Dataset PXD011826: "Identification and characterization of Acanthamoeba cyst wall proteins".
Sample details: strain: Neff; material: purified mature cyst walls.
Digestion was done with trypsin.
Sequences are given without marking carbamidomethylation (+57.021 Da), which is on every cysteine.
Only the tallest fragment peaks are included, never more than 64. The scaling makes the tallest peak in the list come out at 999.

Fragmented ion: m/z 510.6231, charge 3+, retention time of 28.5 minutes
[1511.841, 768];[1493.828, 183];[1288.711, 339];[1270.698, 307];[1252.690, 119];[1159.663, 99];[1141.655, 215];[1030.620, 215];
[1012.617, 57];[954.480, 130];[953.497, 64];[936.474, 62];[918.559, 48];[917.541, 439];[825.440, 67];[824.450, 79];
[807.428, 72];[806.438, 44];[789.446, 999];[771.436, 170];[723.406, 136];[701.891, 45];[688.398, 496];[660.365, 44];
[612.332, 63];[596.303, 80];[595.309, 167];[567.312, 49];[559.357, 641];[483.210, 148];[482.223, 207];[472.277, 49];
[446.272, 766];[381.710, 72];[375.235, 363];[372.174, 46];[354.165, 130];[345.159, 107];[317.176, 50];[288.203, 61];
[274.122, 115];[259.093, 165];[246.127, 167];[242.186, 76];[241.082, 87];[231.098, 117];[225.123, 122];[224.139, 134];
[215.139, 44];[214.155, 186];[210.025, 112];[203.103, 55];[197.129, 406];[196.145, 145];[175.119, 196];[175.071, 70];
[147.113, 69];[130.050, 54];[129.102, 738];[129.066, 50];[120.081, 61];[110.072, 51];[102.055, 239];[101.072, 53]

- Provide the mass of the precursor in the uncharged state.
  The calculation (m/z − 1.00728) × 3 returns 1528.847 Da.

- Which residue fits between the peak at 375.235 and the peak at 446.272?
  The gap is 71.037, which matches alanine (A), residue mass 71.037.

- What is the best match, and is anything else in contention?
  QLEELKTELASLR
Assignment confidence: high

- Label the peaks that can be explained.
  175.119,y1
288.203,y2
375.235,y3
446.272,y4
559.357,y5
688.398,y6
789.446,y7
917.541,y8
1030.620,y9
1159.663,y10
1288.711,y11
771.436,y7-H2O
1012.617,y9-H2O
1141.655,y10-H2O
1270.698,y11-H2O
224.139,b2-H2O
225.123,b2-NH3
354.165,b3-NH3
482.223,b4-H2O
483.210,b4-NH3
595.309,b5-H2O
723.406,b6-H2O
824.450,b7-H2O
825.440,b7-NH3
953.497,b8-H2O
954.480,b8-NH3
101.072,a1
214.155,a2
203.103,internal TE-CO
231.098,internal TE
241.082,internal EE-H2O
242.186,internal LK
259.093,internal EE
372.174,internal LEE
472.277,internal ELKT
102.055,imm. E